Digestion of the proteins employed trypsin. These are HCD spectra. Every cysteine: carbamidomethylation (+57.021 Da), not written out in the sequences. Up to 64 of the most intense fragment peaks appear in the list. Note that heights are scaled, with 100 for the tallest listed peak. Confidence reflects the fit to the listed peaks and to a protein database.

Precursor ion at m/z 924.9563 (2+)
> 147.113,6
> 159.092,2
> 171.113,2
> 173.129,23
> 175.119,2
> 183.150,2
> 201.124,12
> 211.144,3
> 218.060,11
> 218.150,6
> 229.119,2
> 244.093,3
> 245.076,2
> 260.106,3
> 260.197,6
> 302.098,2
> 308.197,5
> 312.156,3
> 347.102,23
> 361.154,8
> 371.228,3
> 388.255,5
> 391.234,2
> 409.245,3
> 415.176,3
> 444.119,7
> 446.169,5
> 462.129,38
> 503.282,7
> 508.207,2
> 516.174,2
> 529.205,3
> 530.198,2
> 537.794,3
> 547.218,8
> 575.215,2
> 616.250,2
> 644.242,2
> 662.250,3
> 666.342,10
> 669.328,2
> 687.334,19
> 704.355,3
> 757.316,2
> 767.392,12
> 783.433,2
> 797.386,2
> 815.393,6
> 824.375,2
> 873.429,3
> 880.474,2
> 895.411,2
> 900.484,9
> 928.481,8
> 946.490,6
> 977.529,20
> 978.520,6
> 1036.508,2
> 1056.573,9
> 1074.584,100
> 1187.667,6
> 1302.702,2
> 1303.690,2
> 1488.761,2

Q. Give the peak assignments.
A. 147.113 y1, 173.129 a2, 183.150 internal-LP-CO, 201.124 b2, 211.144 internal-LP, 218.060 internal-CG, 229.119 internal-DL, 244.093 internal-DQ, 245.076 internal-ED, 260.106 internal-VC, 260.197 y2, 302.098 internal-GED, 308.197 internal-LPP, 347.102 internal-CGE, 361.154 b3, 371.228 y3-NH3, 388.255 y3, 409.245 internal-PPLT, 446.169 internal-VCGE, 462.129 internal-CGED, 503.282 y4, 508.207 internal-TYDQ, 529.205 b5-H2O, 537.794 y9++, 547.218 b5, 662.250 b6, 666.342 y5, 687.334 internal-PPLTYD, 757.316 b7-H2O, 767.392 y6, 880.474 y7, 977.529 y8, 1056.573 y9-H2O, 1074.584 y9, 1187.667 y10, 1302.702 y11, 1488.761 y13

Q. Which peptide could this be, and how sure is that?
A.
#1 TVCGEDLPPLTYDQLK	0.99

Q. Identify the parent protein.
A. Lanosterol 14-alpha demethylase (CYP51A1, A0A3Q2I212), residues 419 to 434 (not unique: other genes encoding it, 1).

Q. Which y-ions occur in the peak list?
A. y1, y2, y3, y4, y5, y6, y7, y8, y9, y10, y11 and y13.